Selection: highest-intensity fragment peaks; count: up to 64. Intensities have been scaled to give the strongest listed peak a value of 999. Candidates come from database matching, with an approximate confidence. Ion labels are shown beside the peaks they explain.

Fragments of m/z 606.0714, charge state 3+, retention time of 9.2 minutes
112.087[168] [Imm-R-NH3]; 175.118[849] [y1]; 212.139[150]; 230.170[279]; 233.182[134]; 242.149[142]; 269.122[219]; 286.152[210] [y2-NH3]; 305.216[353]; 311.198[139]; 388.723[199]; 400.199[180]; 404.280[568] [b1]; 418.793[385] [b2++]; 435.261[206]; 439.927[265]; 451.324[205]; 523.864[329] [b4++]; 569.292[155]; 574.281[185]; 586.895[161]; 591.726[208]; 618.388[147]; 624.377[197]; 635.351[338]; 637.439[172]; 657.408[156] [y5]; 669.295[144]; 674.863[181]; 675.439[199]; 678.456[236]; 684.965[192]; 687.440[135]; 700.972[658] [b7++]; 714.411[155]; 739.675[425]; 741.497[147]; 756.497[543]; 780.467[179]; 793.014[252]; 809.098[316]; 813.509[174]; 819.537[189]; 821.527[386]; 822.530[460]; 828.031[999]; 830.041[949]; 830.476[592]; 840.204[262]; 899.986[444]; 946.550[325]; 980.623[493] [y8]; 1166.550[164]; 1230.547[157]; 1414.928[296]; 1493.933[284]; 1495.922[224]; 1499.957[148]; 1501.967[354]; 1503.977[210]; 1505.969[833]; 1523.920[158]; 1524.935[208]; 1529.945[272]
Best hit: (+304.21)-VK(+304.21)PLLLQLQR (prob. 0.99)
Formula: C72[13C]14H152N18[15N]4O19
Calculated monoisotopic mass: 1815.1955 Da
Mass error: -1.7 ppm
Neutral mass: 1815.192 Da

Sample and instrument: The sample is from Homo sapiens. The sample: run type: fraction series; material: spinal cord tissue; extract: high-pH reversed-phase peptide fraction; fraction: 60. The digest was prepared with trypsin. MS/MS on Orbitrap Astral, fragmentation by HCD.